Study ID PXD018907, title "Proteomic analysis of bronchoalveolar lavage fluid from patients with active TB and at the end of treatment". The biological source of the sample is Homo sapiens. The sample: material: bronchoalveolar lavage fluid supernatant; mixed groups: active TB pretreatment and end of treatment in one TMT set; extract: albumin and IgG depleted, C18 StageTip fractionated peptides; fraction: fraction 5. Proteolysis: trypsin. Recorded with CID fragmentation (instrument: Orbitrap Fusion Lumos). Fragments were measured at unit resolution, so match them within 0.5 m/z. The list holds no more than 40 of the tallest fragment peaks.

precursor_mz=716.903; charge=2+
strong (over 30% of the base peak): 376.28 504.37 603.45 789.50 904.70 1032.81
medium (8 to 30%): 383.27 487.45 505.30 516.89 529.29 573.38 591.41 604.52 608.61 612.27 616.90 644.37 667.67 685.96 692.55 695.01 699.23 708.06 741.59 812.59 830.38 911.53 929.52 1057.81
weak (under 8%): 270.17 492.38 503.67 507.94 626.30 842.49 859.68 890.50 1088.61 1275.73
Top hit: VTSIQDWVQK(+229.16) [99%]
Elemental formula: C62[13C]4H106N15[15N]O19; Theoretical neutral mass: 1431.7925 Da; Cleavages seen: 9 of 9; From protein: Haptoglobin (HP, P00738); Residues: 392-401; Organism: Homo sapiens; Neutral mass: 1431.791 Da; Order taken from the database: none
Peak identities:
mz,ion
270.17,b3-H2O
376.28,y1
383.27,b4-H2O
487.45,y2-NH3
504.37,y2
505.30,y2 isotope
507.94,y6-H2O 2+
516.89,y6 2+
529.29,b5
573.38,y7 2+
603.45,y3
604.52,y3 isotope
616.90,y8 2+
626.30,b6-H2O
644.37,b6
667.67,y9 2+
708.06,precursor-H2O 2+
789.50,y4
830.38,b7
904.70,y5
911.53,b8-H2O
929.52,b8
1032.81,y6